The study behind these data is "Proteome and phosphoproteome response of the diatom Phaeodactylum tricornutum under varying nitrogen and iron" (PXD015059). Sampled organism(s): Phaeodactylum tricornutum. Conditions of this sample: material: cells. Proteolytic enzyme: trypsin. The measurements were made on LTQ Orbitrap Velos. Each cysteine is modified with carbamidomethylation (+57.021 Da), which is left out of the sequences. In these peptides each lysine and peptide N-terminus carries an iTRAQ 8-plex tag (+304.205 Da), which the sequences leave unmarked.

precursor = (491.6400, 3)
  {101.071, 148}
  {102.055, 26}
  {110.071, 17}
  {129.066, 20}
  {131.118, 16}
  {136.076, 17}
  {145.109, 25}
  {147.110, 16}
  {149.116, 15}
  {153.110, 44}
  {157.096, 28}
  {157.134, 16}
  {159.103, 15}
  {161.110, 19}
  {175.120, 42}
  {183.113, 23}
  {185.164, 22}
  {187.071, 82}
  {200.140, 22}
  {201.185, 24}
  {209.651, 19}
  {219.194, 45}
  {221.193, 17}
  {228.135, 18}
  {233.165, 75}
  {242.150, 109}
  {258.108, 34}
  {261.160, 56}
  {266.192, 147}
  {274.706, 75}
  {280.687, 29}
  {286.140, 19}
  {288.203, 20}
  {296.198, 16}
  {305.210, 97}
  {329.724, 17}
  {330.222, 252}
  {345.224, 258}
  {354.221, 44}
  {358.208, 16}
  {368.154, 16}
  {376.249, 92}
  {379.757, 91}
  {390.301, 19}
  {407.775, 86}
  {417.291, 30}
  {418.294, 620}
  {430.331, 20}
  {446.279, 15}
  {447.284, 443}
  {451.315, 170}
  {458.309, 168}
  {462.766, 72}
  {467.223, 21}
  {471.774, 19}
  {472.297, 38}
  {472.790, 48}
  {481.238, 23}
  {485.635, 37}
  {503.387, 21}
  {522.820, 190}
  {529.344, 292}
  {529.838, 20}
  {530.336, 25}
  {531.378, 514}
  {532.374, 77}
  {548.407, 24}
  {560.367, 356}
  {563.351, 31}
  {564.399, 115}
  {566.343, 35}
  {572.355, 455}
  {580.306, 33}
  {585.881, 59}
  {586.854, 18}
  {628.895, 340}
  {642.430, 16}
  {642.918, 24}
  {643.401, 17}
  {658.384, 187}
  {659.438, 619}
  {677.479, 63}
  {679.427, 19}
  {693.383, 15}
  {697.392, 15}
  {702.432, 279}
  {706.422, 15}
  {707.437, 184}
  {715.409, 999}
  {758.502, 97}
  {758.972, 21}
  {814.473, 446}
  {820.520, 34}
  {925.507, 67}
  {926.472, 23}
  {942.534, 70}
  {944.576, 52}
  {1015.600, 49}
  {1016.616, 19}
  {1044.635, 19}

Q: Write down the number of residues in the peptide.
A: It has 11 residues.

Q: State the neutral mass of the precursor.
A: 1471.898 Da, from (m/z − 1.00728) × 3.

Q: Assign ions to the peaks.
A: y1 +R 175.12, y2 +I 288.20, y3 +G 345.22, y4 +L 458.31, y5 +A 529.34, y6 +E 658.38, y7 +G 715.41, y7²⁺ 358.21, y8 +V 814.47, y9 +Q 942.53, y9²⁺ 471.77, b1 +L 418.29, b2 +L 531.38, b3 +Q 659.44, b4 +V 758.50, b6 +GE 944.58, b7 +A 1015.60, y7-H2O 697.39, y9-NH3 925.51, y9-H2O²⁺ 462.77, a1 390.30, a2 503.39, p-H2O³⁺ 485.64, internal VG 157.10, internal GE 187.07, internal QV-CO 200.14, internal QV 228.14, internal LQ 242.15, internal GEA 258.11, internal VGE 286.14, imm. Q 101.07, imm. E 102.06, intact tag 305.21

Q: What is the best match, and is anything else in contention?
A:
1. LLQVGEALGIR (0.99)

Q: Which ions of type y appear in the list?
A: y1, y2, y3, y4, y5, y6, y7, y8 and y9.